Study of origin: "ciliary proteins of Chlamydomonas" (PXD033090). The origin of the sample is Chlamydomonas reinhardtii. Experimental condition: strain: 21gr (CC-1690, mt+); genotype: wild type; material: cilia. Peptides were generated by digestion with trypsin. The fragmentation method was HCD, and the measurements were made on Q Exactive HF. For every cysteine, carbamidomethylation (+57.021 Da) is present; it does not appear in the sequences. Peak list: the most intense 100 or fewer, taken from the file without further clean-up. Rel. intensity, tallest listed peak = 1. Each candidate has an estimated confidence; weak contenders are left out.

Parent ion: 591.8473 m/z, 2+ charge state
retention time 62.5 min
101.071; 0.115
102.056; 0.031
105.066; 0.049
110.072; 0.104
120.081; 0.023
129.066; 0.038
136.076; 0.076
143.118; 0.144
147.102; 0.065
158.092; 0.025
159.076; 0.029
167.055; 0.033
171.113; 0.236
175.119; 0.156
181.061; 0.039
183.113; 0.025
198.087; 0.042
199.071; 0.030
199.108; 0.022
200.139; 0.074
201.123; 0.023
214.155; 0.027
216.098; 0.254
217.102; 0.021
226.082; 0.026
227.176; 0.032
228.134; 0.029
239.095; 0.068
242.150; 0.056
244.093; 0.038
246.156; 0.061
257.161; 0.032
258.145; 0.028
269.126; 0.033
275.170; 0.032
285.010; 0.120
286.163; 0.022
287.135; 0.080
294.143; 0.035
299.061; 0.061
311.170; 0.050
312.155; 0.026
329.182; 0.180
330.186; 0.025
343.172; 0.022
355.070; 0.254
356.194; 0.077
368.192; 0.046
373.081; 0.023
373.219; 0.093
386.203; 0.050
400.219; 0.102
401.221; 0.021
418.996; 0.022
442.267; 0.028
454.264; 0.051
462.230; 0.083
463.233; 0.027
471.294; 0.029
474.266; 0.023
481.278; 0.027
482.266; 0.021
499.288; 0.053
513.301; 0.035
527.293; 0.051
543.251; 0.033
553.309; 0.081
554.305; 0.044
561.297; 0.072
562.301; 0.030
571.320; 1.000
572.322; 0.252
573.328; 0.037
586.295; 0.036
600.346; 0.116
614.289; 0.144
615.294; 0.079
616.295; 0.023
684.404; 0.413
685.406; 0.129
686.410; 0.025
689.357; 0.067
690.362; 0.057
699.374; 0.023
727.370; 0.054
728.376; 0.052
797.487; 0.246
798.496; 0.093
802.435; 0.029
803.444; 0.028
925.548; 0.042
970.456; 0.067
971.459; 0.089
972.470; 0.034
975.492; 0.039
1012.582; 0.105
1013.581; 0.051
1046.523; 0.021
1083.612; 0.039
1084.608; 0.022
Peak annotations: 175.119 y1; 373.219 y3; 474.266 y4; 571.320 y5; 286.163 y5++; 684.404 y6; 797.487 y7; 925.548 y8; 1012.582 y9; 1083.612 y10; 171.113 b2; 258.145 b3; 386.203 b4; 499.288 b5; 158.092 y1-NH3; 356.194 y3-NH3; 553.309 y5-H2O; 368.192 b4-H2O; 481.278 b5-H2O; 143.118 a2; 471.294 a5; 159.076 int AS; 198.087 int SQ-H2O; 199.108 int PT; 214.155 int QL-CO; 216.098 int SQ; 227.176 int LL; 242.150 int QL; 269.126 int ASQ-H2O; 287.135 int ASQ; 311.170 int SQL-H2O; 329.182 int SQL; 400.219 int ASQL; 442.267 int SQLL; 101.071 Imm-Q; 217.102 int SQ 13C; 330.186 int SQL 13C; 401.221 int ASQL 13C; 572.322 y5 13C; 573.328 y5 13C2; 685.406 y6 13C; 686.410 y6 13C2; 798.496 y7 13C; 1013.581 y9 13C; 1084.608 y10 13C
Best hit: VASQLLPTPTR (0.99)
Chemical formula: C52H91N15O16
Calculated monoisotopic mass: 1181.6768 Da
Backbone bonds with an ion: 9 of 10
Protein match: AAA+ ATPase domain-containing protein (CHLRE_02g107050v5, A0A2K3E2P7)
Position in protein: 2285-2295